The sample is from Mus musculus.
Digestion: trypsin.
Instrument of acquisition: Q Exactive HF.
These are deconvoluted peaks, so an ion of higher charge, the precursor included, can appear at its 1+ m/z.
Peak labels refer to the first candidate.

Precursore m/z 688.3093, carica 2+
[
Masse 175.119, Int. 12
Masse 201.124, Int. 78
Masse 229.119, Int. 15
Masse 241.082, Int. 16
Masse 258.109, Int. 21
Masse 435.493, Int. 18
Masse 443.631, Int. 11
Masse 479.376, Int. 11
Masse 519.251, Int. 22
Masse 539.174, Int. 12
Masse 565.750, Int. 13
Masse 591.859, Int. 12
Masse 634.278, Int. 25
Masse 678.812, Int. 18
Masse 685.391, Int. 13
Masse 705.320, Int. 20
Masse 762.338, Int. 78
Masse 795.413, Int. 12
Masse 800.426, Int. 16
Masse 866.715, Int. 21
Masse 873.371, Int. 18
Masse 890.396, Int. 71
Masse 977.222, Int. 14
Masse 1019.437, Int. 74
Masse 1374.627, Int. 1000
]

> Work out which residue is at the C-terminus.
R, arginine.

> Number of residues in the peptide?
The peptide is 13 residues long.

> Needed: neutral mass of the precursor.
1374.604 Da. Working: subtract the proton mass 1.00728 from the m/z, then multiply by 2.

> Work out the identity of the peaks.
- y1, 175.119
- y5, 519.251
- y6, 634.278
- y7, 705.320
- y8, 762.338
- y9, 890.396
- y10, 1019.437
- b2, 229.119
- y9-NH3, 873.371
- a2, 201.124
- int ADA, 258.109

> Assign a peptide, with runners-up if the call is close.
DLQEQGADAGSER [0.99]

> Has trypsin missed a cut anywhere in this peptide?
No.